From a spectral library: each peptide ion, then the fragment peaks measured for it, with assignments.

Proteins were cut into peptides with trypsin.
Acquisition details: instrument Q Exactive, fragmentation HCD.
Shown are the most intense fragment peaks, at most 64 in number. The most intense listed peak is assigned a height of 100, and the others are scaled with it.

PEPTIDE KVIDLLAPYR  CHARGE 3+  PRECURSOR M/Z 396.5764
(84.0451, 2)
(84.0814, 19) <imm. K-NH3>
(86.0970, 100) <imm. L/I>
(110.0716, 27)
(120.0810, 19)
(129.1023, 6)
(136.0756, 5) <imm. Y>
(141.1024, 2) <int. AP-CO>
(157.1337, 3)
(158.0925, 3) <y1-NH3>
(165.0656, 5)
(169.0970, 2) <int. AP>
(171.1492, 4)
(173.1282, 5)
(175.1188, 32) <y1>
(181.1089, 3)
(185.1647, 3) <int. VI-CO>
(197.1286, 4)
(197.1650, 3)
(199.1442, 2)
(199.1802, 5) <int. LL-CO>
(200.1747, 2) <a2>
(201.1230, 2)
(207.1130, 2)
(213.1601, 2) <int. VI>
(218.1211, 29) <y3^2>
(227.1753, 3) <int. LL>
(233.1282, 3)
(235.1074, 2)
(242.1123, 2)
(253.6394, 4) <y4^2>
(274.1869, 4)
(284.1971, 3)
(288.2028, 4)
(313.2601, 2) <a3>
(321.1549, 3) <y2-NH3>
(324.1309, 3)
(325.1539, 2)
(338.1818, 10) <y2>
(341.1925, 2)
(341.2541, 4) <b3>
(342.2037, 5) <int. IDL>
(351.1689, 2)
(359.2031, 14)
(369.1874, 16)
(385.2540, 2)
(410.2757, 6)
(417.2232, 2) <y3-H2O>
(418.2074, 5) <y3-NH3>
(421.2553, 5)
(435.2346, 65) <y3>
(438.2710, 4) <b4-H2O>
(456.2818, 12) <b4>
(489.2437, 2) <y4-NH3>
(506.2719, 36) <y4>
(508.2861, 6)
(541.3705, 5) <a5>
(551.3571, 3) <b5-H2O>
(569.3653, 36) <b5>
(619.3588, 4) <y5>
(629.4010, 4)
(654.4532, 3) <a6>
(658.3540, 3)
(682.4491, 14) <b6>
P(correct): 0.99